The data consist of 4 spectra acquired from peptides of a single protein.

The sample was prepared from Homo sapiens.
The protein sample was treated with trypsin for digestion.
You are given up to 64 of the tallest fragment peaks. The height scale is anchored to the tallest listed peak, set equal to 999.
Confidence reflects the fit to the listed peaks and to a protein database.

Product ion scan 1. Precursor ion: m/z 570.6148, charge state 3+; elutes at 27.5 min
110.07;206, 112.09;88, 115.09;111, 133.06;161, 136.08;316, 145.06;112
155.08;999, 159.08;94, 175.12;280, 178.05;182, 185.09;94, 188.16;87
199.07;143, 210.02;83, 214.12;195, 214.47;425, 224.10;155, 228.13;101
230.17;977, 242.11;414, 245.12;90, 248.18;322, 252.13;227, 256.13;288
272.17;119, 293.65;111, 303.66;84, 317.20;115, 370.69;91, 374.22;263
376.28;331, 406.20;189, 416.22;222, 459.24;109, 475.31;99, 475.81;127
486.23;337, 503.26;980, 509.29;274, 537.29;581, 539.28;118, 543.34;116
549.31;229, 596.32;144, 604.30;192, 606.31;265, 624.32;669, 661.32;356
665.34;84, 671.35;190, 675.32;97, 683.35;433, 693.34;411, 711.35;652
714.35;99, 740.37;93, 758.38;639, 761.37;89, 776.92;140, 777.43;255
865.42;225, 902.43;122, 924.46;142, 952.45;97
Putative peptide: [TMT6plex]-SGYSSPGSPGTPGSRS, very strong
Fragment annotation: R-NH3 immonium = 112.09, Y immonium = 136.08, internal GS = 145.06, internal PG = 155.08, internal GT = 159.08, internal SP = 185.09, internal SPG-H2O = 224.10, intact tag = 230.17, internal SPG = 242.11, y2-NH3+ = 245.12, y5++ = 252.13, internal PGT = 256.13, y6-H2O++ = 293.65, b1+ = 317.20, y8-H2O++ = 370.69, b2+ = 374.22, y4+ = 406.20, y5-NH3+ = 486.23, y5+ = 503.26, a3+ = 509.29, b3+ = 537.29, a4+ = 596.32, y6+ = 604.30, b4-H2O+ = 606.31, b4+ = 624.32, y7+ = 661.32, a5+ = 683.35, b5-H2O+ = 693.34, b5+ = 711.35, y8-H2O+ = 740.37, y8+ = 758.38, b7+ = 865.42, y10+ = 902.43, a8+ = 924.46, b8+ = 952.45

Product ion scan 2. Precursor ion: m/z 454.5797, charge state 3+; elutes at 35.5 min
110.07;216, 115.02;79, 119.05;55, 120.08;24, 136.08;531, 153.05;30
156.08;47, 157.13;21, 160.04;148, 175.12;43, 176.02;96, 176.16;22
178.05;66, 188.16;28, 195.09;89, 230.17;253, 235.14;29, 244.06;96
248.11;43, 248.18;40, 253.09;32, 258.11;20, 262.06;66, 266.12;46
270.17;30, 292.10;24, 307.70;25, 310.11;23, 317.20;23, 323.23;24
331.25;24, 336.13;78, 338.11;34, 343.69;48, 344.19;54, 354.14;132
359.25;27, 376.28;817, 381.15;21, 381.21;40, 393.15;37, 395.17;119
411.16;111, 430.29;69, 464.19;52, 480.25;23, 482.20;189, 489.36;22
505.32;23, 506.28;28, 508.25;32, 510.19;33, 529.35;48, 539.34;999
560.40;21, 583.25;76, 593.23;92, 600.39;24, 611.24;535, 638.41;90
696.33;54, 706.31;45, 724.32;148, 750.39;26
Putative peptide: TDHGAEIVYK[TMT6plex], very strong
Fragment annotation: H immonium = 110.07, Y immonium = 136.08, internal HG = 195.09, intact tag = 230.17, internal DH = 253.09, internal GAE = 258.11, internal HGA = 266.12, y2++ = 270.17, internal DHG = 310.11, b3-H2O+ = 336.13, b3+ = 354.14, y1-NH3+ = 359.25, y1+ = 376.28, internal DHGA = 381.15, b4-H2O+ = 393.15, internal HGAE = 395.17, b4+ = 411.16, b5-H2O+ = 464.19, b5+ = 482.20, y2+ = 539.34, a6+ = 583.25, b6-H2O+ = 593.23, b6+ = 611.24, y3+ = 638.41, a7+ = 696.33, b7-H2O+ = 706.31, b7+ = 724.32

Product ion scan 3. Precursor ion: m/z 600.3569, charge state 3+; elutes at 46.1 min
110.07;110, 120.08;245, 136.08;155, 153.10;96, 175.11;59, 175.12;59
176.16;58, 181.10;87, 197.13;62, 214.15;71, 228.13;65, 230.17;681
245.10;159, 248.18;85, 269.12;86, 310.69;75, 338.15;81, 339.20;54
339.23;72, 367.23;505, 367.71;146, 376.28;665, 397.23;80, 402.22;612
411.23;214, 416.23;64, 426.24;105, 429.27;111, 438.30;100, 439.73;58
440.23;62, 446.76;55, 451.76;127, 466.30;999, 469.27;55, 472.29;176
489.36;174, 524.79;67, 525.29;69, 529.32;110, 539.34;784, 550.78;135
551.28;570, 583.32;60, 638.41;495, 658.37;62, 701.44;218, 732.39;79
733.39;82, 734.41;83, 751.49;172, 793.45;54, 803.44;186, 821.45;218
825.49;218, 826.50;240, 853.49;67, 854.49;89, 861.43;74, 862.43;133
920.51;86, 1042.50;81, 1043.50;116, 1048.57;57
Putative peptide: [TMT6plex]-HVPGGGSVQIVYK[TMT6plex], very strong
Fragment annotation: H immonium = 110.07, Y immonium = 136.08, internal VP = 197.13, internal VQ = 228.13, intact tag = 230.17, internal PGGG = 269.12, b4++ = 310.69, b5++ = 339.20, a1+ = 339.23, b1+ = 367.23, b6++ = 367.71, y1+ = 376.28, b7-H2O++ = 402.22, b7++ = 411.23, a2+ = 438.30, b8-H2O++ = 451.76, b2+ = 466.30, b9++ = 524.79, b9++ isotope = 525.29, y2+ = 539.34, y3+ = 638.41, b6+ = 734.41, y4+ = 751.49, a7+ = 793.45, b7-H2O+ = 803.44, b7+ = 821.45, b8+ = 920.51, b9+ = 1048.57

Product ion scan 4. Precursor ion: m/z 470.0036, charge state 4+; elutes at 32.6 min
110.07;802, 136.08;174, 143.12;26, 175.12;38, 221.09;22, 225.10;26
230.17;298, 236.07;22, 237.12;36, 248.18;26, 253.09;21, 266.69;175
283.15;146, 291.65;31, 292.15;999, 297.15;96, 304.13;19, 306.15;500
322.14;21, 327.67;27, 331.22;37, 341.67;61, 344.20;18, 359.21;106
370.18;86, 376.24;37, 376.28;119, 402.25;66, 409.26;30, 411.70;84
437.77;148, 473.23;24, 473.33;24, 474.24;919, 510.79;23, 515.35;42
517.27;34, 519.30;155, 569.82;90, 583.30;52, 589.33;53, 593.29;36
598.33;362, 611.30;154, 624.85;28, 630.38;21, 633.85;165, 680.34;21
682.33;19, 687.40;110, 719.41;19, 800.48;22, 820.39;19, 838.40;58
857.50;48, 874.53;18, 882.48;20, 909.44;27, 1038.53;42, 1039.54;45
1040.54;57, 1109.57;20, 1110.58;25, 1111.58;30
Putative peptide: [TMT6plex]-EDHAGTYGLGDRK[TMT6plex], very strong
Fragment annotation: H immonium = 110.07, Y immonium = 136.08, internal YG = 221.09, internal DH-CO = 225.10, intact tag = 230.17, internal DH = 253.09, y2++ = 266.69, b3-H2O++ = 297.15, internal GTY-H2O = 304.13, b3++ = 306.15, internal GTY = 322.14, a1+ = 331.22, b4++ = 341.67, y4-NH3++ = 344.20, b1+ = 359.21, b5++ = 370.18, y1+ = 376.28, y5++ = 409.26, b6-H2O++ = 411.70, y6++ = 437.77, b2+ = 474.24, y7-NH3++ = 510.79, y2-NH3+ = 515.35, y7++ = 519.30, y8++ = 569.82, a3+ = 583.30, y9-H2O++ = 589.33, b3-H2O+ = 593.29, y9++ = 598.33, b3+ = 611.30, y10-H2O++ = 624.85, y3-NH3+ = 630.38, y10++ = 633.85, b4+ = 682.33, y4-NH3+ = 687.40, y5-NH3+ = 800.48, y6-NH3+ = 857.50, y6+ = 874.53

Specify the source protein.
Microtubule-associated protein tau (MAPT, P10636).

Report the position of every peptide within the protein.
EDHAGTYGLGDRK (12-24), SGYSSPGSPGTPGSRS (512-527), HVPGGGSVQIVYK (616-628), TDHGAEIVYK (703-712).

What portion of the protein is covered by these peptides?
52 of 758 residues; coverage 7%.